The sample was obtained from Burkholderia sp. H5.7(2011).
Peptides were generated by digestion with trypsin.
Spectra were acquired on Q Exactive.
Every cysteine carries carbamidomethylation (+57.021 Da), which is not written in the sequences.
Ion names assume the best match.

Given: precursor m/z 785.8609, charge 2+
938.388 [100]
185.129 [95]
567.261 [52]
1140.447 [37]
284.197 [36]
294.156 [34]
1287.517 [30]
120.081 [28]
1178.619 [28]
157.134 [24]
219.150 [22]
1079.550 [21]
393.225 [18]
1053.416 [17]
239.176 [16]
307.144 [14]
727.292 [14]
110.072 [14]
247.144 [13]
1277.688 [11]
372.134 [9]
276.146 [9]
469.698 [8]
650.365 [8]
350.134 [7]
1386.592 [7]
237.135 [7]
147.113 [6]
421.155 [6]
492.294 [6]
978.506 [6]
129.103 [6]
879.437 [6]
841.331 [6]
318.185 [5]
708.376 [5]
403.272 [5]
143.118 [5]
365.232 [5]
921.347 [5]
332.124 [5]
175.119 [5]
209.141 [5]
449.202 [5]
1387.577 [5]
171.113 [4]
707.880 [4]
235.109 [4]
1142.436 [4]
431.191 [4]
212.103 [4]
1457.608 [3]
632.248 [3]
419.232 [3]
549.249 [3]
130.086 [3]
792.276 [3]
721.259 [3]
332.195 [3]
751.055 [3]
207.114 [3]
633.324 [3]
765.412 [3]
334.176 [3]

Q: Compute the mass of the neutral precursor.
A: Multiplying (m/z − 1.00728) by 2 gives a neutral mass of 1569.707 Da.

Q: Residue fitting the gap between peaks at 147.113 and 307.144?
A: The residue mass of cysteine (C) with carbamidomethylation is 160.031, which matches the gap of 160.031.

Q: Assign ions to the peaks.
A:
* 147.11 = y1
* 307.14 = y2
* 567.26 = y4
* 727.29 = y5
* 841.33 = y6
* 938.39 = y7
* 469.70 = y7++
* 1053.42 = y8
* 1140.45 = y9
* 1287.52 = y10
* 1386.59 = y11
* 185.13 = b2
* 284.20 = b3
* 633.32 = b6
* 129.10 = y1-H2O
* 130.09 = y1-NH3
* 549.25 = y4-H2O
* 157.13 = a2
* 143.12 = int(AV-CO)
* 171.11 = int(AV)
* 207.11 = int(FS-CO)
* 212.10 = int(PN)
* 219.15 = int(VF-CO)
* 235.11 = int(FS)
* 247.14 = int(VF)
* 332.12 = int(FSD-H2O)
* 334.18 = int(VFS)
* 350.13 = int(FSD)
* 372.13 = int(PNC)
* 421.16 = int(CPY)
* 449.20 = int(VFSD)
* 632.25 = int(PNCPY)
* 792.28 = int(PNCPYC)
* 120.08 = imm(F)

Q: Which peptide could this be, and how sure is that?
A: IAVFSDPNCPYCK
Match confidence: 99%